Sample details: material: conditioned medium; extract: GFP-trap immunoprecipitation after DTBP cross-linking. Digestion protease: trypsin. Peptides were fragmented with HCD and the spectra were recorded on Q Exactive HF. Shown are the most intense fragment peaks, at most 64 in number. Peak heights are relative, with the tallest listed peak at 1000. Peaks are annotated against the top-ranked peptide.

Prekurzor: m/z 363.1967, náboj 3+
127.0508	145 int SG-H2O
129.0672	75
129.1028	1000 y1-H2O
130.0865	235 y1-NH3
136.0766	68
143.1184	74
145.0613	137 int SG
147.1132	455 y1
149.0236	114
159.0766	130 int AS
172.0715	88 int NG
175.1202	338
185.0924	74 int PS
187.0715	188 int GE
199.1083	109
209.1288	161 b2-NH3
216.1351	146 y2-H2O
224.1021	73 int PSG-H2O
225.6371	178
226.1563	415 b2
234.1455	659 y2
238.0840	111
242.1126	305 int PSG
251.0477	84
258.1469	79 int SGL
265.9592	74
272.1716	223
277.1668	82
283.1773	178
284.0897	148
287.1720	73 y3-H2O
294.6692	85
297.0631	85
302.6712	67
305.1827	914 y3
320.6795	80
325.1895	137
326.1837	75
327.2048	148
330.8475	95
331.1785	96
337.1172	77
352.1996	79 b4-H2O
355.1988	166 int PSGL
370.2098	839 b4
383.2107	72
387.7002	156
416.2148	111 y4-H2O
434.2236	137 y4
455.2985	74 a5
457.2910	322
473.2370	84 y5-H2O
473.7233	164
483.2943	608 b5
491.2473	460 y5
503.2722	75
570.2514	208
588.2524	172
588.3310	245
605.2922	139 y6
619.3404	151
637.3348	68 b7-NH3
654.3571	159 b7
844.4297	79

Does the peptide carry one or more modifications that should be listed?
No, none.

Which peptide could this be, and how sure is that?
KPSGLNGEASK
Estimated probability: 99%

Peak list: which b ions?
b2, b4, b5 and b7.

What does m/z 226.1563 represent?
The peak at m/z 226.1563 is assigned to b2, which represents the first 2 residues (KP), charge 1+.